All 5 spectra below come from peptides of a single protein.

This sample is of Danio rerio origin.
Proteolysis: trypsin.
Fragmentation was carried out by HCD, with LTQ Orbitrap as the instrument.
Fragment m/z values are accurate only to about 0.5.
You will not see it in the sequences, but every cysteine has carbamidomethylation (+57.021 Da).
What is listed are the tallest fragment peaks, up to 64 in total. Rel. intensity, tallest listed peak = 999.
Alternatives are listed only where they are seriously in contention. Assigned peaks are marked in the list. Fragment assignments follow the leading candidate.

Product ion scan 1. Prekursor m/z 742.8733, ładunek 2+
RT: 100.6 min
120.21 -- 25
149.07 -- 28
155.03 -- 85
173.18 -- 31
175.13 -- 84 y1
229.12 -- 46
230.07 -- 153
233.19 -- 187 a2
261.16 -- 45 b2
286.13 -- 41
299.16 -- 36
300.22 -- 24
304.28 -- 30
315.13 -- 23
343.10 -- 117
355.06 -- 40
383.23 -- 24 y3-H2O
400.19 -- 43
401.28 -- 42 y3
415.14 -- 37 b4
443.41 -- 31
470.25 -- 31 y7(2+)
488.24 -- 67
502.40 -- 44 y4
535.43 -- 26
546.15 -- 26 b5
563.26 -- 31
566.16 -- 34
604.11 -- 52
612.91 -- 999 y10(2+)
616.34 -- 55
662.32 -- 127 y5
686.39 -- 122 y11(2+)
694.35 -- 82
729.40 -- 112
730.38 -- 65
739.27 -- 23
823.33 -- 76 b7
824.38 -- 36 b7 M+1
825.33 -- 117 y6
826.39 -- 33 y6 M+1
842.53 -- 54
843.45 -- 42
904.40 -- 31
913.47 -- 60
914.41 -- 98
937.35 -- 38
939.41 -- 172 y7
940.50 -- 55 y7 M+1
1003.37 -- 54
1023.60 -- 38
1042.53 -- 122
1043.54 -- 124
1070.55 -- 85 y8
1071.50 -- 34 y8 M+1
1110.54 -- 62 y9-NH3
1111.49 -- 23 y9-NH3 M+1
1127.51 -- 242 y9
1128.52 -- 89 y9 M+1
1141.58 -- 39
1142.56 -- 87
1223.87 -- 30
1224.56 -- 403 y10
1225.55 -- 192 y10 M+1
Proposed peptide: IFPGMNYCTILR
Match confidence: 99%

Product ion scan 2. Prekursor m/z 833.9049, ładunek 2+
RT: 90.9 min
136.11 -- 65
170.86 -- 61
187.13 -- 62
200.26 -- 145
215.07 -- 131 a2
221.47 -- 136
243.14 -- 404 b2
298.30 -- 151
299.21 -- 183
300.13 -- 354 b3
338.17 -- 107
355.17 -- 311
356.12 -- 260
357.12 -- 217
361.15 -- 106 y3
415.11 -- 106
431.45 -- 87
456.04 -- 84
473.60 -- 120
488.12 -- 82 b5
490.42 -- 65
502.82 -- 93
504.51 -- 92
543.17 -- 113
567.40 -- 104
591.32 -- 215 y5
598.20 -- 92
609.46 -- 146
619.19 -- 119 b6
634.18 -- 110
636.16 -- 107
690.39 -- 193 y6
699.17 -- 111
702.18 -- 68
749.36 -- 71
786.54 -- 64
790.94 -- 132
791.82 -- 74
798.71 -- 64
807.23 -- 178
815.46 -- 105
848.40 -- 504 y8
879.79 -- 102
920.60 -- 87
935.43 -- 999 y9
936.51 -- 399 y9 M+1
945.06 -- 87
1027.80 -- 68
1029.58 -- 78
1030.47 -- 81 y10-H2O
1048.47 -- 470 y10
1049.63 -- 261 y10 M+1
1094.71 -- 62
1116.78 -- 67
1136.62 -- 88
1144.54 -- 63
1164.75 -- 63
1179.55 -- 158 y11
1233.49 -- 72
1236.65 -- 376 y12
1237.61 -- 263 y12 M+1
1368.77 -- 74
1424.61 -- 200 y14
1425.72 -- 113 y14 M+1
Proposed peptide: IEGMGMISGTVDDTLK
Match confidence: 99%

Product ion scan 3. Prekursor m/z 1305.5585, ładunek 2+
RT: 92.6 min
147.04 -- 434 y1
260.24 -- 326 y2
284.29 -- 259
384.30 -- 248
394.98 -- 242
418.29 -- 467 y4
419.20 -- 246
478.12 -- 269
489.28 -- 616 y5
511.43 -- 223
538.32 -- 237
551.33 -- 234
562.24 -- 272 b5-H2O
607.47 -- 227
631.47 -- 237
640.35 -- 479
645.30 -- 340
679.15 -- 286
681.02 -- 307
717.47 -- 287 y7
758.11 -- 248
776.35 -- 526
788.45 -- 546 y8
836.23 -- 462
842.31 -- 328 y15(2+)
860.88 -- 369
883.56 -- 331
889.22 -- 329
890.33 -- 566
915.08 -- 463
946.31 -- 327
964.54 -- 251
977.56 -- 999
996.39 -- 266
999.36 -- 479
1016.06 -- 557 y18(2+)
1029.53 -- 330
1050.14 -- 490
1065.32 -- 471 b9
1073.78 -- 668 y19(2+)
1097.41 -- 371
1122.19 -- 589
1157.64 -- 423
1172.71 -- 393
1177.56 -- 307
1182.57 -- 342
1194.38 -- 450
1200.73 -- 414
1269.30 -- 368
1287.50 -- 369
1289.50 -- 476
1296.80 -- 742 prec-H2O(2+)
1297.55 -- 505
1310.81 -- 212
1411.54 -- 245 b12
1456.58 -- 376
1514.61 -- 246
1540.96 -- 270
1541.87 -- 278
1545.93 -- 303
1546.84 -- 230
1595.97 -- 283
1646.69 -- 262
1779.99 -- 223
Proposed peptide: YGEDDSFNHGCEFTYADLAGTIK
Match confidence: 99%

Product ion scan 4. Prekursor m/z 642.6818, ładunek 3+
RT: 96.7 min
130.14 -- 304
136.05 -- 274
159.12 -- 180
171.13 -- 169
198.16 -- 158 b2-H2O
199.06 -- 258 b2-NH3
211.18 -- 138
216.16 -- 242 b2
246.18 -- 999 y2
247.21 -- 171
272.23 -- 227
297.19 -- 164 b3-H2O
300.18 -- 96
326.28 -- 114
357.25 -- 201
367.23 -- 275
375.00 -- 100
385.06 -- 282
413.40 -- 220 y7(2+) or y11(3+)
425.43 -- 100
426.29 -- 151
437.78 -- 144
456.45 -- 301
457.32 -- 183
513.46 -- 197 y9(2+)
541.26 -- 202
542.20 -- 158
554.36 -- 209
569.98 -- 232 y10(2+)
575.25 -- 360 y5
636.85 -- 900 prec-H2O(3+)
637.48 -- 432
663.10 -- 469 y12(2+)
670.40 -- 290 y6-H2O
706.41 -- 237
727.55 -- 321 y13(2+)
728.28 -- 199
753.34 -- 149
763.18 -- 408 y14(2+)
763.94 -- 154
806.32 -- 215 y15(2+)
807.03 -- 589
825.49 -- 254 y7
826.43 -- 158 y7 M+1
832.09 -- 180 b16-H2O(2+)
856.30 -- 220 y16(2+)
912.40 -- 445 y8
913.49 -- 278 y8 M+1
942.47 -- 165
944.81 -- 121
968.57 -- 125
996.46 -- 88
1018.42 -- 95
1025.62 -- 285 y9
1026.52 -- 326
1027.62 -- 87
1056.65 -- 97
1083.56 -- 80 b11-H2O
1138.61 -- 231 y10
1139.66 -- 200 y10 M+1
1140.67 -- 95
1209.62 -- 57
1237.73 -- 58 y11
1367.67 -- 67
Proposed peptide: QSVSAESVILSHITIDAR
Match confidence: 99%

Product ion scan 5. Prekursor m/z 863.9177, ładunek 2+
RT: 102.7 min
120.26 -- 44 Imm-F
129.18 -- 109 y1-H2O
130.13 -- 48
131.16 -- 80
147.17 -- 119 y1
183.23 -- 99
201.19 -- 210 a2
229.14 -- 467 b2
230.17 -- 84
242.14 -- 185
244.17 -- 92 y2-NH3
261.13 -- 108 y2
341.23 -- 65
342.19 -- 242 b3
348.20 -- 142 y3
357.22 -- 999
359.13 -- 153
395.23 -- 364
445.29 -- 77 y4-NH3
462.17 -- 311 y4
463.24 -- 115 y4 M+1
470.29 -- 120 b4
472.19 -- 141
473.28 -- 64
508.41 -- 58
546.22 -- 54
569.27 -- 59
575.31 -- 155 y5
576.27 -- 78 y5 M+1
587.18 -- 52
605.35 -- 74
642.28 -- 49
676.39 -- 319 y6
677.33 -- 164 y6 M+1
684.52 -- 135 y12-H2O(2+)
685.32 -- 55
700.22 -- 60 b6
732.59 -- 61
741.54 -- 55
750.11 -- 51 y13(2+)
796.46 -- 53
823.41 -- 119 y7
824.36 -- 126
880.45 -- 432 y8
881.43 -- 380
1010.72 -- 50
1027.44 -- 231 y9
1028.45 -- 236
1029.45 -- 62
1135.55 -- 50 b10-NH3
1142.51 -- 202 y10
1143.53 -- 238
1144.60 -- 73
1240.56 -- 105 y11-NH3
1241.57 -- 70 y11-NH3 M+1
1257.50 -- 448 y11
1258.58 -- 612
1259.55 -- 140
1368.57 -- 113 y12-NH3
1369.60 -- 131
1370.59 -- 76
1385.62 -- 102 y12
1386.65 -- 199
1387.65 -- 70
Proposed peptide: IDLQDDFGFTLNSNK
Match confidence: 99%

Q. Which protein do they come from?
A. Apolipoprotein B-100 (apoba, A0A8N7T7N7).